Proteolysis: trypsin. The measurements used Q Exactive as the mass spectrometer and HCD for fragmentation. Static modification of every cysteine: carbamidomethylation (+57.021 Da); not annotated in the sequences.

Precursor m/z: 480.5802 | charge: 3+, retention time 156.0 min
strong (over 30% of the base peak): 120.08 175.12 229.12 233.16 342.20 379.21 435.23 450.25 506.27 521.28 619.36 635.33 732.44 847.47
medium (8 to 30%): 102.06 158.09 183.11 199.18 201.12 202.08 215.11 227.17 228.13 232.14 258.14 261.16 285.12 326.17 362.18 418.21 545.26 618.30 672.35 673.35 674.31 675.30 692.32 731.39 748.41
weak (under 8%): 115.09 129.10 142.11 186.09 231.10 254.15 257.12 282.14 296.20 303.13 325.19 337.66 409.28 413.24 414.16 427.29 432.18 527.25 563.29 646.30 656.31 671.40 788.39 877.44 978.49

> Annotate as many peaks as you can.
y1 = 175.12 | y2 = 232.14 | y3 = 379.21 | y4 = 450.25 | y5 = 521.28 | y6 = 635.33 | y7 = 748.41 | y8 = 877.44 | y9 = 978.49 | b2 = 261.16 | b5 = 563.29 | b6 = 692.32 | y1-NH3 = 158.09 | y2-NH3 = 215.11 | y3-NH3 = 362.18 | y6-NH3 = 618.30 | y7-NH3 = 731.39 | b6-H2O = 674.31 | b6-NH3 = 675.30 | a2 = 233.16 | internal LS-H2O = 183.11 | internal NA = 186.09 | internal LS = 201.12 | internal SN = 202.08 | internal LN = 228.13 | internal TE = 231.10 | internal NAA = 257.12 | internal SNT-H2O = 285.12 | internal SNT = 303.13 | internal SNTE = 432.18 | Imm-E = 102.06 | Imm-F = 120.08

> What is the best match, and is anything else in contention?
FLSNTELNAAFGR
Certainty: 99%

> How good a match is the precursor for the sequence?
The error is -1.2 ppm, given a calculated m/z of 480.5808.

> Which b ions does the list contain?
b2, b5 and b6.